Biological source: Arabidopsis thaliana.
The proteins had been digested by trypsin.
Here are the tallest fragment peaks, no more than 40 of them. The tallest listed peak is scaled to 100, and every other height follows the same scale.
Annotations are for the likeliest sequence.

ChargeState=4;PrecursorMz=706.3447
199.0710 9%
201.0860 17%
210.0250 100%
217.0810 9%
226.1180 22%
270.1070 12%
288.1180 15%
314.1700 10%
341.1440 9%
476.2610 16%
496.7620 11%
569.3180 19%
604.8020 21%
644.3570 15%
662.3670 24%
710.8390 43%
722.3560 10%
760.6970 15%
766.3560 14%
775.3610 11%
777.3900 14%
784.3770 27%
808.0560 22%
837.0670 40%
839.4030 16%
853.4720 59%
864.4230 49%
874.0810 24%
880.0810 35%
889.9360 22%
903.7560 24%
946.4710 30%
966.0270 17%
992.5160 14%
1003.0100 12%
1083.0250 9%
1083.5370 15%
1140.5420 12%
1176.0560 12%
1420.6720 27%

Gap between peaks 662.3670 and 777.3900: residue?
Gap 115.0230: aspartate (D), residue mass 115.0269.

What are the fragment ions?
476.26 y4, 662.37 y6, 777.39 y7, 864.42 y8, 992.52 y9, 496.76 y9++, 604.80 y11++, 1420.67 y13, 710.84 y13++, 775.36 y14++, 839.40 y15++, 889.94 y16++, 946.47 y17++, 1003.01 y18++, 1083.03 y19++, 722.36 y19+++, 1140.54 y20++, 760.70 y20+++, 1176.06 y21++, 784.38 y21+++, 808.06 y22+++, 837.07 y23+++, 880.08 y24+++, 903.76 y25+++, 314.17 b3, 644.36 y6-H2O, 766.36 y14-H2O++, 199.07 internal-ES-H2O, 201.09 internal-AE, 217.08 internal-ES, 270.11 internal-AES-H2O, 288.12 internal-AES

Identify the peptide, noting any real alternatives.
LAESAADC[+57.0215]ILTKEPDTDKSDSVGMLR, 0.99

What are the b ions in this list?
b3.

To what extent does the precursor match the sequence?
The m/z calculates to 706.3441, so the error is +0.8 ppm.

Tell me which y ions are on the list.
y4, y6, y7, y8, y9, y11, y13, y14, y15, y16, y17, y18, y19, y20, y21, y22, y23, y24 and y25.